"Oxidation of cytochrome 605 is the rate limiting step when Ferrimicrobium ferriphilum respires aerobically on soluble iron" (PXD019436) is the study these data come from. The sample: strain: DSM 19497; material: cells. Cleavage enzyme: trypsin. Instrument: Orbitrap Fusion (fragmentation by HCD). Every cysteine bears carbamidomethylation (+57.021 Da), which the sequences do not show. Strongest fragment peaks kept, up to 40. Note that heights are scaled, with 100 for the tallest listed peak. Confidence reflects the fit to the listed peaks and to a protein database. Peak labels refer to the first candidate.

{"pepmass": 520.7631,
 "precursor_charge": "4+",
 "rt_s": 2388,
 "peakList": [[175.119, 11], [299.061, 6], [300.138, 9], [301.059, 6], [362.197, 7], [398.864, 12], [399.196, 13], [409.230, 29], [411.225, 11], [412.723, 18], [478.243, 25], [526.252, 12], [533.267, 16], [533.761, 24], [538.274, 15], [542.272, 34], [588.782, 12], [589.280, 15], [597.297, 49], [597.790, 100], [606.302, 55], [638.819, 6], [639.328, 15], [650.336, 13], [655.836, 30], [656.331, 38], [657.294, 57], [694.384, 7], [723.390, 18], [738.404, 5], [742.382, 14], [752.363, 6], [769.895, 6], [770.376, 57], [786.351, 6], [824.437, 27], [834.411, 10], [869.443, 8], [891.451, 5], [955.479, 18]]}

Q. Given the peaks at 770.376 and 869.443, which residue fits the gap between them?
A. Difference 99.067, in line with valine (V) (residue mass 99.068).

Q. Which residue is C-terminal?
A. R (arginine).

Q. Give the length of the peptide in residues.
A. It contains 18 residues.

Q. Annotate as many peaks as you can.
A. [(597.79, "y10-NH3^2"), (657.29, "b6"), (770.38, "b7"), (606.30, "y10^2"), (597.30, "y10-H2O^2"), (655.84, "y11^2"), (409.23, "y3"), (824.44, "y7"), (478.24, "y8^2"), (533.76, "y9-NH3^2"), (412.72, "y7^2"), (955.48, "y8"), (723.39, "y6"), (533.27, "y9-H2O^2"), (538.27, "y4"), (742.38, "a7"), (650.34, "y17^3"), (526.25, "PAIQ(+0.98)D internal"), (175.12, "y1"), (411.23, "PAIQ(+0.98) internal"), (834.41, "y14^2"), (300.14, "b3"), (869.44, "b8"), (362.20, "y6^2"), (752.36, "b7-H2O"), (769.90, "y13^2")]

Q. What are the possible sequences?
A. MPAIQ(+0.98)DLVQQMTGKEPHR
Confidence: 0.95
Alternatives: none

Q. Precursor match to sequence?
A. Calculated m/z: 520.7633; error: -0.4 ppm.